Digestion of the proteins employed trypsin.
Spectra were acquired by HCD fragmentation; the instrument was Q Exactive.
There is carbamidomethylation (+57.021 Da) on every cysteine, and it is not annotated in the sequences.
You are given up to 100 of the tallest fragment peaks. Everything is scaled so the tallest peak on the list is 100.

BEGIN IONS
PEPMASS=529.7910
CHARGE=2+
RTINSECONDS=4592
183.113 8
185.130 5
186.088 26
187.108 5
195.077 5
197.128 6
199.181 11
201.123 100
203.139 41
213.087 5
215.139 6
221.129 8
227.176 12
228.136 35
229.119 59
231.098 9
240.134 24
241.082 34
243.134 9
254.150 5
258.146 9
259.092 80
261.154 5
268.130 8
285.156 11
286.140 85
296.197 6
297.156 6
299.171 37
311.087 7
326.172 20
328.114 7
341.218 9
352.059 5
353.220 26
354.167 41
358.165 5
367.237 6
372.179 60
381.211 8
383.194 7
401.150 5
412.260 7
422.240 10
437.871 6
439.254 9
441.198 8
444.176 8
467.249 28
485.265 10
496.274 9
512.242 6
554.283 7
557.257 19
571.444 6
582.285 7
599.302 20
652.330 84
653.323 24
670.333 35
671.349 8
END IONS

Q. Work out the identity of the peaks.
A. 203.139: y2 +LA | 259.092: b2 +EE | 372.179: b3 +I | 485.265: b4 +L | 599.302: b5 +N | 670.333: b6 +A | 185.130: y2-H2O | 241.082: b2-H2O | 354.167: b3-H2O | 467.249: b4-H2O | 582.285: b5-NH3 | 652.330: b6-H2O | 653.323: b6-NH3 | 231.098: a2 | 183.113: internal SL-H2O | 186.088: internal NA | 187.108: internal VS | 199.181: internal IL-CO | 201.123: internal SL | 215.139: internal EI-CO | 227.176: internal IL | 228.136: internal LN | 240.134: internal AVS-H2O | 243.134: internal EI | 258.146: internal AVS | 285.156: internal NAV | 299.171: internal LNA | 341.218: internal ILN

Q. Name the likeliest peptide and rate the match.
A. {"EEILNAVSLA": 0.99}